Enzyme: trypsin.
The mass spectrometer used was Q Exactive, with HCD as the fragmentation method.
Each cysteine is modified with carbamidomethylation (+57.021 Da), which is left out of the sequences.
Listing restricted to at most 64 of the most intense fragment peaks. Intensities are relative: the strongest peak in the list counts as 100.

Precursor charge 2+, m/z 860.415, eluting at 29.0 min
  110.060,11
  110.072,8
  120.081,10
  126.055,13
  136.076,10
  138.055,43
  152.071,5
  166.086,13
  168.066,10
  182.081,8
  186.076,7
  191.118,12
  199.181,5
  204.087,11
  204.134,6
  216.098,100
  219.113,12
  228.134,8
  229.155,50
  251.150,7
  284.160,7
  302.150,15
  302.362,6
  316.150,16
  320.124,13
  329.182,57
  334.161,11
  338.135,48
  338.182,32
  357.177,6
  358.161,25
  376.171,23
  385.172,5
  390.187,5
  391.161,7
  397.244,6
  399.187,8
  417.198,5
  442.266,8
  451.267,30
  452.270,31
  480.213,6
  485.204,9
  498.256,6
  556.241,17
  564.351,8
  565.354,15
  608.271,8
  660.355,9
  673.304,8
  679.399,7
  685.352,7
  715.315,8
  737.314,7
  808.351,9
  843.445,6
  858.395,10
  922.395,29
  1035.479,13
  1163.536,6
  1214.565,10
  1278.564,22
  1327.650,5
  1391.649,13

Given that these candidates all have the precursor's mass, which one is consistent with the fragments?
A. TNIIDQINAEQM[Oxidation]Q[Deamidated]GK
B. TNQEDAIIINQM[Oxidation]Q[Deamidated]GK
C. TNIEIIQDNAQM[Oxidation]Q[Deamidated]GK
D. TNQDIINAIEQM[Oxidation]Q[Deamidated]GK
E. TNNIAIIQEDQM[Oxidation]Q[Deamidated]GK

Answer A: TNIIDQINAEQM[Oxidation]Q[Deamidated]GK.

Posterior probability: 95%
Fragment assignments:
204.134	y2
216.098	b2
316.150	y3-NH3
329.182	b3
357.177	int IDQ
442.266	b4
480.213	y4
608.271	y5
685.352	b6
737.314	y6
808.351	y7
858.395	y8-CH4SO
922.395	y8
1035.479	y9
1163.536	y10
1214.565	y11-CH4SO
1278.564	y11
1327.650	y12-CH4SO
1391.649	y12